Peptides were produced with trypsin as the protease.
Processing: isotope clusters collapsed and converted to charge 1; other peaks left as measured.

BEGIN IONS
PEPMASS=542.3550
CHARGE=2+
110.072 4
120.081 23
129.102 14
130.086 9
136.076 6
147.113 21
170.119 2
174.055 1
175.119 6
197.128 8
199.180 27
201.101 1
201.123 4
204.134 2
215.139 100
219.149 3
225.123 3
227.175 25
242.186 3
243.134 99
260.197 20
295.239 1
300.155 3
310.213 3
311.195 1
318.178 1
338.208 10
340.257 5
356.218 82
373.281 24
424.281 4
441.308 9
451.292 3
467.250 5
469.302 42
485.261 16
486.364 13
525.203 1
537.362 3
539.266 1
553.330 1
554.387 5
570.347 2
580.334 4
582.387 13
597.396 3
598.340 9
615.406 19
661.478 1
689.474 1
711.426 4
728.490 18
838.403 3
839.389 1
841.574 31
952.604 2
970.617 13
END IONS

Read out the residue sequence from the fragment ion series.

The neutral mass is 1082.695 Da for the 2+ precursor at m/z 542.3550.

y ladder, read from the C-terminal end, beginning with water plus a proton (19.018):
y1 147.113: +128.095 = K
y2 260.197: +113.084 = L/I
y3 373.281: +113.084 = L/I
y4 486.364: +113.083 = L/I
y5 615.406: +129.042 = E
y6 728.490: +113.084 = L/I
y7 841.574: +113.084 = L/I
y8 970.617: +129.043 = E
End of the y ladder to MH+: 113.09 = L/I

b fragments, read from the N-terminus, starting with one proton (1.007):
b2 243.134: +242.127 = a gap that fits E + L/I, or K + N (order open)
b3 356.218: +113.084 = L/I
b4 469.302: +113.084 = L/I
b5 598.340: +129.038 = E
b6 711.426: +113.086 = L/I
Difference between MH+ less water and the last b ion: 354.27 = a gap (residues unknown)

IELIEILLK matches; calculated mass 1082.695 Da. Telling L from I takes more than these masses.

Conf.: confident
Matched peaks: [(147.113, "y(1)"), (260.197, "y(2)"), (373.281, "y(3)"), (486.364, "y(4)"), (615.406, "y(5)"), (728.490, "y(6)"), (841.574, "y(7)"), (970.617, "y(8)"), (243.134, "b(2)"), (356.218, "b(3)"), (469.302, "b(4)"), (598.340, "b(5)"), (711.426, "b(6)"), (129.102, "y(1)-18"), (130.086, "y(1)-17"), (242.186, "y(2)-18"), (597.396, "y(5)-18"), (952.604, "y(8)-18"), (225.123, "b(2)-18"), (338.208, "b(3)-18"), (451.292, "b(4)-18"), (580.334, "b(5)-18"), (215.139, "a(2)"), (441.308, "a(4)"), (570.347, "a(5)"), (199.180, "LI-28 internal"), (227.175, "LI internal"), (340.257, "ILL internal"), (485.261, "ELIE internal")]